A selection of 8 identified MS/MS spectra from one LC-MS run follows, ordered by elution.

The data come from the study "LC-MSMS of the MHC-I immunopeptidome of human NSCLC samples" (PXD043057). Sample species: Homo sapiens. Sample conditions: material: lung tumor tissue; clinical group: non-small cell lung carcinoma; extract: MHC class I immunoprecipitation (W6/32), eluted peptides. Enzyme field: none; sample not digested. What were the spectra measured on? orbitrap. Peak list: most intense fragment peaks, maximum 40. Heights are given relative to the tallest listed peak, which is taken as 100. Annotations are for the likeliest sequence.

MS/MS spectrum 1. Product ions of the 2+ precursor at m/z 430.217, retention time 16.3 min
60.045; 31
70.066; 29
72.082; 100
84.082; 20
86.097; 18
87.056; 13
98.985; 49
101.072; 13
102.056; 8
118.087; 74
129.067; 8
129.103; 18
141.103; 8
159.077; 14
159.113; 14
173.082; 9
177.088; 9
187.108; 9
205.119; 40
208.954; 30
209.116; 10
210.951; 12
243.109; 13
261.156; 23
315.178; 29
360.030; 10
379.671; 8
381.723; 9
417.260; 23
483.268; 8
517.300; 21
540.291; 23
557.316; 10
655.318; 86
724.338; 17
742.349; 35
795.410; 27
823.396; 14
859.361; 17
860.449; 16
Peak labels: 118.087 = y_1; 205.119 = y_2; 159.077 = b_2; 315.178 = b_3; 483.268 = b_5; 540.291 = b_6; 655.318 = b_7; 742.349 = b_8; 187.108 = y_2-H2O; 724.338 = b_8-H2O; 60.045 = a_1; 101.072 = internal AG-CO; 129.067 = internal AG; 70.066 = imm(P); 72.082 = imm(V)
Plausible peptides:
1) SARPAGDSV: 0.99
Theoretical neutral mass: 858.4195 Da
Protein: Protein HIRA (HIRA, P54198)
Residues: 526-534
Protein's organism: Homo sapiens
Observed mass: 858.419 Da

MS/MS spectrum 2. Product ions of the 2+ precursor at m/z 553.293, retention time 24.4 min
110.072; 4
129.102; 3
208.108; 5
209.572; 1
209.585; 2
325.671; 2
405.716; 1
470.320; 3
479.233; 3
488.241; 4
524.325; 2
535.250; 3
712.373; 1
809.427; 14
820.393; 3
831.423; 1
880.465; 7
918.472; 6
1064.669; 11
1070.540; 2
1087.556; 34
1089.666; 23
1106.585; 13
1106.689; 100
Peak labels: 712.373 = y_6; 809.427 = y_7; 880.465 = y_8; 208.108 = b_2-H2O; 535.250 = b_6-NH3; 820.393 = b_8-NH3; 479.233 = b_9-NH3(2+); 110.072 = imm(H)
Plausible peptides:
1) QPAPASREHL: 0.90
Theoretical neutral mass: 1104.5676 Da
Protein: Pro-interleukin-16 (IL16, Q14005)
Residues: 817-826
Protein's organism: Homo sapiens
Observed mass: 1104.571 Da

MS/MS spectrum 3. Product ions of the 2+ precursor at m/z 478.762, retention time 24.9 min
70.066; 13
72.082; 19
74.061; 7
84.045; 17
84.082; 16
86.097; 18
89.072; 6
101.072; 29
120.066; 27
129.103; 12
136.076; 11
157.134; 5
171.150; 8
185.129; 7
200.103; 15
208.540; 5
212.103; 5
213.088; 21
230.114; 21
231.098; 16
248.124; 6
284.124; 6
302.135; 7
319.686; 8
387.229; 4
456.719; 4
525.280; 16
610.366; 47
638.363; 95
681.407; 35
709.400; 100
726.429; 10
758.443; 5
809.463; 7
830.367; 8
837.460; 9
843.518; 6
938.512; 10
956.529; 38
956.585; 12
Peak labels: 120.066 = y_1; 248.124 = y_2; 525.280 = b_5; 638.363 = b_6; 319.686 = b_6(2+); 709.400 = b_7; 837.460 = b_8; 230.114 = y_2-H2O; 231.098 = y_2-NH3; 302.135 = y_3-NH3; 610.366 = a_6; 681.407 = a_7; 809.463 = a_8; 157.134 = internal AL-CO; 185.129 = internal AL; 200.103 = internal AQ; 70.066 = imm(P); 74.061 = imm(T); 84.045 = imm(E-H2O); 86.097 = imm(L/I); 101.072 = imm(Q)
Plausible peptides:
1) APREALAQT: 0.99
Theoretical neutral mass: 955.5087 Da
Protein: Copine-1 (CPNE1, Q99829)
Residues: 492-500
Protein's organism: Homo sapiens
Observed mass: 955.509 Da

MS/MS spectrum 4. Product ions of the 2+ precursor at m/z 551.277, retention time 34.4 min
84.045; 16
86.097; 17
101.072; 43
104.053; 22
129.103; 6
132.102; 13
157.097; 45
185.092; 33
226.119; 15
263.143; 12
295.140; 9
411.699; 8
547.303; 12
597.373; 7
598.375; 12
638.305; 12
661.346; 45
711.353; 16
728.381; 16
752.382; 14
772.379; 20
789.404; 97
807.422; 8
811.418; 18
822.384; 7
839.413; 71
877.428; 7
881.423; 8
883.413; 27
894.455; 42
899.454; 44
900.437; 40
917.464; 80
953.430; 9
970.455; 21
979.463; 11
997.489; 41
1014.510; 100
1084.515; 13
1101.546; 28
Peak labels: 132.102 = y_1; 263.143 = y_2; 547.303 = y_4; 661.346 = y_5; 789.404 = y_6; 917.464 = y_7; 1014.510 = y_8; 185.092 = b_2; 711.353 = b_6; 839.413 = b_7; 970.455 = b_8; 772.379 = y_6-NH3; 900.437 = y_7-NH3; 997.489 = y_8-NH3; 295.140 = b_3-H2O; 822.384 = b_7-NH3; 411.699 = b_7-NH3(2+); 953.430 = b_8-NH3; 157.097 = a_2; 811.418 = a_7; 1101.546 = precursor; 226.119 = internal PQ; 752.382 = internal PQQNRQ; 84.045 = imm(Q-NH3); 86.097 = imm(L/I); 101.072 = imm(Q); 104.053 = imm(M)
Plausible peptides:
1) SPQQNRQML: 0.99
Theoretical neutral mass: 1100.5397 Da
Protein: Microtubule-actin cross-linking factor 1, isoforms 1/2/3/4/5 (MACF1, Q9UPN3)
Residues: 3564-3572
Protein's organism: Homo sapiens
Observed mass: 1100.539 Da

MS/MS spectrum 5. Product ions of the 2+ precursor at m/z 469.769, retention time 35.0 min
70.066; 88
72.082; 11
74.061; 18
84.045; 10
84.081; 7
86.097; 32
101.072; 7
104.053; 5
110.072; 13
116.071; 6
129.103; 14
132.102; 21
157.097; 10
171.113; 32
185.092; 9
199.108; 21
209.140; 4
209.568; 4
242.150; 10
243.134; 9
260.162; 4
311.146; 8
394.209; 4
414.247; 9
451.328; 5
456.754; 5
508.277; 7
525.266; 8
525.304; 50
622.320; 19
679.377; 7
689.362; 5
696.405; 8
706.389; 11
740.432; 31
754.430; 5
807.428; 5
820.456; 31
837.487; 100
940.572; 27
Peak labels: 132.102 = y_1; 260.162 = y_2; 525.304 = y_5; 740.432 = y_7; 837.487 = y_8; 199.108 = b_2; 679.377 = b_7; 807.428 = b_8; 242.150 = y_2-H2O; 243.134 = y_2-NH3; 508.277 = y_5-NH3; 820.456 = y_8-NH3; 74.061 = a_1; 171.113 = a_2; 157.097 = internal PS-CO; 185.092 = internal PS; 394.209 = internal PPAQ; 70.066 = imm(P); 84.045 = imm(Q-NH3); 84.081 = imm(K-NH3); 86.097 = imm(L/I); 101.072 = imm(Q)
Plausible peptides:
1) TPSKPPAQL: 0.99
Theoretical neutral mass: 937.5233 Da
Protein: DNA repair protein XRCC1 (XRCC1, P18887)
Residues: 257-265
Protein's organism: Homo sapiens
Observed mass: 937.523 Da

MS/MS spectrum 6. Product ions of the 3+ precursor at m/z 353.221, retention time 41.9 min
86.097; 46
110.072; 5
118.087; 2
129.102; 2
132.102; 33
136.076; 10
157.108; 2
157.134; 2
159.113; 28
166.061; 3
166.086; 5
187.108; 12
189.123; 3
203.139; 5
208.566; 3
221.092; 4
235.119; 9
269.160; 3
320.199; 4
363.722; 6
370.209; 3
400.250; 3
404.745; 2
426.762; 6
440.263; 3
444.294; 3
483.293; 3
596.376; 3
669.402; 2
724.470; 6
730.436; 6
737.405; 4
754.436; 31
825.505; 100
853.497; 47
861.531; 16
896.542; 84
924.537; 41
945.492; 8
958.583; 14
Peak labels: 132.102 = y_1; 269.160 = y_2; 370.209 = y_3; 483.293 = y_4; 596.376 = y_5; 724.470 = y_6; 861.531 = y_7; 958.583 = y_8; 320.199 = y_8(3+); 86.097 = imm(L/I); 110.072 = imm(H)
Plausible peptides:
1) VPHKIITHL: 0.99
Theoretical neutral mass: 1056.6444 Da
Protein: Metaxin-1 (MTX1, Q13505)
Residues: 215-223
Protein's organism: Homo sapiens
Observed mass: 1056.641 Da

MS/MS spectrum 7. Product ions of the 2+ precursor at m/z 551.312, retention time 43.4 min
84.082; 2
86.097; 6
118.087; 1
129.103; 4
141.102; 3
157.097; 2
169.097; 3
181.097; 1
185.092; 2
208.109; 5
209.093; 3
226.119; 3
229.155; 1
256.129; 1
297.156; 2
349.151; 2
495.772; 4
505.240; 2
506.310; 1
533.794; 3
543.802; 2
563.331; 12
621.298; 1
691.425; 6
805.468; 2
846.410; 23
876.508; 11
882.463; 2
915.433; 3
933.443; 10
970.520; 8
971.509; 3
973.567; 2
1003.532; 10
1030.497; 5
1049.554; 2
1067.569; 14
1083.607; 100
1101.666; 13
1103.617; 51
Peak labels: 506.310 = y_4; 563.331 = y_5; 691.425 = y_6; 805.468 = y_7; 876.508 = y_8; 973.567 = y_9; 226.119 = b_2; 297.156 = b_3; 970.520 = b_9; 208.109 = b_2-H2O; 209.093 = b_2-NH3; 882.463 = b_8-NH3; 84.082 = imm(K-NH3); 86.097 = imm(L/I)
Plausible peptides:
1) QPANKGFRAL: 0.99
Theoretical neutral mass: 1100.6091 Da
Protein: Probable ATP-dependent RNA helicase DDX52 (DDX52, Q9Y2R4)
Residues: 229-238
Protein's organism: Homo sapiens
Observed mass: 1100.609 Da
Probably mixed in: APSPQDRPSF, 2+, precursor 551.27. Ions: 169.097 = b_2; 256.129 = b_3; 621.298 = y_5; 846.410 = y_7; 933.443 = y_8; 1030.497 = y_9

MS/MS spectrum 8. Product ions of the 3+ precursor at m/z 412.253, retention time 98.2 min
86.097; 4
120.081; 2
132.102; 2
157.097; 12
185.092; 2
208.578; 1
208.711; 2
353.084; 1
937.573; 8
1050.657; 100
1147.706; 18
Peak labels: 132.102 = y_1; 1050.657 = y_8; 1147.706 = y_9; 185.092 = b_2; 157.097 = a_2; 86.097 = imm(L/I)
Plausible peptides:
1) SPPRWPRLLL: 0.90
Theoretical neutral mass: 1233.7346 Da
Protein: Transmembrane 9 superfamily member 2 (TM9SF2, Q99805)
Residues: 9-18
Protein's organism: Homo sapiens
Observed mass: 1233.737 Da